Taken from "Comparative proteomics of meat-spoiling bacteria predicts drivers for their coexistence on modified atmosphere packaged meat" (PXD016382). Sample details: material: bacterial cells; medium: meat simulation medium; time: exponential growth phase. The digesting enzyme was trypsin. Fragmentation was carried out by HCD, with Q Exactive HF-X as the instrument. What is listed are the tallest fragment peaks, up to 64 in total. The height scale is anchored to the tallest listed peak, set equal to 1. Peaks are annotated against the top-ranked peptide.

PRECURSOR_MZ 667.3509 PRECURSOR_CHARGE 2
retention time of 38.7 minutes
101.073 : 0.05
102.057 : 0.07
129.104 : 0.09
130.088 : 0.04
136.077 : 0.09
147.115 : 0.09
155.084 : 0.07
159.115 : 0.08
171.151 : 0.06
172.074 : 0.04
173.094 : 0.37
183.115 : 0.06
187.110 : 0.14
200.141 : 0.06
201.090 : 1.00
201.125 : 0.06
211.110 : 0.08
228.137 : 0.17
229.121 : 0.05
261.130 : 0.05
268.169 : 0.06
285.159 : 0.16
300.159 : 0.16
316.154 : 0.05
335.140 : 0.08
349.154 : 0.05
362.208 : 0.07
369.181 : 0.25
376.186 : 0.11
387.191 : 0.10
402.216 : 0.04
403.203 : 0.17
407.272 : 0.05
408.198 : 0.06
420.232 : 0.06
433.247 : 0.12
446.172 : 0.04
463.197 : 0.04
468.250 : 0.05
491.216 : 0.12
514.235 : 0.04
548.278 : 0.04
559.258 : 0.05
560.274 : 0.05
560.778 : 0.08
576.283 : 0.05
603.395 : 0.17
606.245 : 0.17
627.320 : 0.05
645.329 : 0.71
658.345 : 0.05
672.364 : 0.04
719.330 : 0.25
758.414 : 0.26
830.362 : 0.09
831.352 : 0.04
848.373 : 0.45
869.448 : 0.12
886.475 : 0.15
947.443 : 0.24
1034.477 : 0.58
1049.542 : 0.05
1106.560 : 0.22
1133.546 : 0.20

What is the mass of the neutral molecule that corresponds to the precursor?
The neutral mass is 1332.687 Da, from (m/z − 1.00728) × 2.

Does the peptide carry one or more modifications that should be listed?
None.

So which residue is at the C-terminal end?
K (lysine).

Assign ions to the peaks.
147.115 [y1 +K], 362.208 [y3 +SQ], 433.247 [y4 +A], 548.278 [y5 +D], 645.329 [y6 +P], 758.414 [y7 +L], 886.475 [y8 +Q], 1049.542 [y9 +Y], 1106.560 [y10 +G], 228.137 [b2 +IN], 285.159 [b3 +G], 576.283 [b5 +YQ], 129.104 [y1-H2O], 130.088 [y1-NH3], 627.320 [y6-H2O], 869.448 [y8-NH3], 211.110 [b2-NH3], 559.258 [b5-NH3], 200.141 [a2], 658.345 [prec-H2O^2], 335.140 [int. NGY], 349.154 [int. GYQ], 463.197 [int. NGYQ], 101.073 [imm Q], 136.077 [imm Y]

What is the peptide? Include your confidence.
INGYQLPDASQK, almost certain
Probably mixed in: AEVSVELDDNDK [z=2] - 201.090 [b2], 300.159 [b3], 376.186 [y3], 387.191 [b4], 491.216 [y4], 606.245 [y5], 719.330 [y6], 848.373 [y7], 947.443 [y8], 1034.477 [y9], 1133.546 [y10]